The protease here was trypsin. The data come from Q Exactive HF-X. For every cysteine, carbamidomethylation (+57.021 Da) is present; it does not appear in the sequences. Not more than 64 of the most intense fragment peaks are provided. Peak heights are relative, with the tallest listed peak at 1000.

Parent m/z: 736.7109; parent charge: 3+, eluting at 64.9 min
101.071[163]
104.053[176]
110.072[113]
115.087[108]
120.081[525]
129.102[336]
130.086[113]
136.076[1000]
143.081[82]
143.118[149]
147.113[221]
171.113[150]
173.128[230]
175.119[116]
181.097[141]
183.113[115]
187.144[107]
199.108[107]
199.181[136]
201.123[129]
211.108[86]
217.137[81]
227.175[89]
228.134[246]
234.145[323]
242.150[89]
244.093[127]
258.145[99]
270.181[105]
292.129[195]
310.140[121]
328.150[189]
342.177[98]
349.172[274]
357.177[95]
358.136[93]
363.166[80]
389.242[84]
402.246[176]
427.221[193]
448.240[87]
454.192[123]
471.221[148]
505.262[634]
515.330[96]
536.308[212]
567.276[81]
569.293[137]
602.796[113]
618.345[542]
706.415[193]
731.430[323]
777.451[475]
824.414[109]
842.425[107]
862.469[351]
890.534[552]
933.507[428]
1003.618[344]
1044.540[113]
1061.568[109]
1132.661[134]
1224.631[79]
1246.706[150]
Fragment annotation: y1 at 147.113, y2 at 234.145, y3 at 349.172, y4 at 448.240, y5 at 505.262, y6 at 618.345, y7 at 731.430, y8 at 862.469, y9 at 933.507, y10 at 1061.568, y11 at 1224.631, b2 at 143.081, b6 at 569.293, y1-H2O at 129.102, y1-NH3 at 130.086, y10-NH3 at 1044.540, a2 at 115.087, internal LG-CO at 143.118, internal LG at 171.113, internal SL-CO at 173.128, internal PT-H2O at 181.097, internal SL-H2O at 183.113, internal PT at 199.108, internal IL-CO at 199.181, internal SL at 201.123, internal IL at 227.175, internal SLG at 258.145, internal LGV at 270.181, internal YQ at 292.129, internal PTE-H2O at 310.140, internal PTE at 328.150, internal AYQ at 363.166, internal PTEV at 427.221, imm Q at 101.071, imm M at 104.053, imm Y at 136.076
Possible peptides: {"AAPTEVSLGSAYQAMILGVDSK": "99%"}
Modified residues: none | Chemical formula: C96H158N24O33S | Mass error: -1.6 ppm | Matched intensity: 62% | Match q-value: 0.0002